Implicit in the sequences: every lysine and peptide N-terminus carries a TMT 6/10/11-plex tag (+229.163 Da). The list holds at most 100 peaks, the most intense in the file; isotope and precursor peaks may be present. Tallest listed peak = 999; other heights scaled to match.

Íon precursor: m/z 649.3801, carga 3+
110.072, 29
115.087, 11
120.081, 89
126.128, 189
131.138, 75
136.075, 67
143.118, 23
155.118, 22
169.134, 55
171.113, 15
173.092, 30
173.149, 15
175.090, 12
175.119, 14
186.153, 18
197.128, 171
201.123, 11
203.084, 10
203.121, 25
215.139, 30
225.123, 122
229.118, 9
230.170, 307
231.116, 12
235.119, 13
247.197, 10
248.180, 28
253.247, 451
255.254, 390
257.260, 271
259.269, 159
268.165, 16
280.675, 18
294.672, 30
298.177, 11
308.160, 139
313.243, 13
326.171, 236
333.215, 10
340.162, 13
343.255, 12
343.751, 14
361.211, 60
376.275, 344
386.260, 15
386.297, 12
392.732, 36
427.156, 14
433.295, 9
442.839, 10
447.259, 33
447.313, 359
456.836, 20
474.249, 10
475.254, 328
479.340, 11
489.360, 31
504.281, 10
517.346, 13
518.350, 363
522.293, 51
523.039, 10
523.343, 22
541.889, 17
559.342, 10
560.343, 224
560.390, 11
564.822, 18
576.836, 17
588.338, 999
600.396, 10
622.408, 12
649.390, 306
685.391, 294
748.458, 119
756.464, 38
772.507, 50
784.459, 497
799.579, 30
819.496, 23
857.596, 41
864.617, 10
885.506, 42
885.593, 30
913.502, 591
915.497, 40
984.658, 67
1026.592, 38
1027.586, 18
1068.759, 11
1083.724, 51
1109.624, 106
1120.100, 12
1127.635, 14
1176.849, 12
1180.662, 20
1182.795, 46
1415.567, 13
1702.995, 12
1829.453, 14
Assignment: MNIPVELTAVMAAK - 99%
Formula: C81[13C]8H154N18[15N]2O23S2; Calculated mass: 1945.1146 Da; Bond coverage: 12 of 13; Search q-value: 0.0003; Source protein: Leucine aminopeptidase (KIW84_066456, A0A9D4WFU1); Position in protein: 153-166; Neutral mass: 1945.118 Da; Order not fixed by the main ion series: V10-M11
Interpreted peaks: 588.34 [b3+], 913.50 [b6+], 784.46 [b5+], 518.35 [y3+], 447.31 [y2+], 376.28 [y1+], 475.25 [b2+], 230.17 [tag ion], 685.39 [b4+], 326.17 [internal PVE], 560.34 [a3+], 126.13 [reporter], 197.13 [internal PV], 308.16 [internal PVE-H2O], 748.46 [y5+], 1109.62 [b8-H2O+], 131.14 [reporter], 361.21 [b1+], 169.13 [internal PV-CO], 885.51 [a6+], 756.46 [a5+], 1026.59 [b7+], 447.26 [a2+], 173.09 [internal TA], 215.14 [internal LT], 203.12 [internal VM-CO], 819.50 [y6+], 143.12 [internal AV-CO], 1180.66 [b9-H2O+], 171.11 [internal AV], 1127.64 [b8+], 231.12 [internal VM], 175.09 [internal MA-CO], 201.12 [internal VE-CO], 333.22 [a1+], 203.08 [internal MA], 229.12 [internal VE]

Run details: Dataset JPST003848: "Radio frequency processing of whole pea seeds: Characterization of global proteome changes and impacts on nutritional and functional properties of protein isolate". Sample origin: Lathyrus oleraceus subsp. oleraceus. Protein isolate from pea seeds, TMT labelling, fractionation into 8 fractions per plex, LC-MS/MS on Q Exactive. Sample conditions: material: seed protein isolate. Digestion: trypsin. Data were collected on Q Exactive.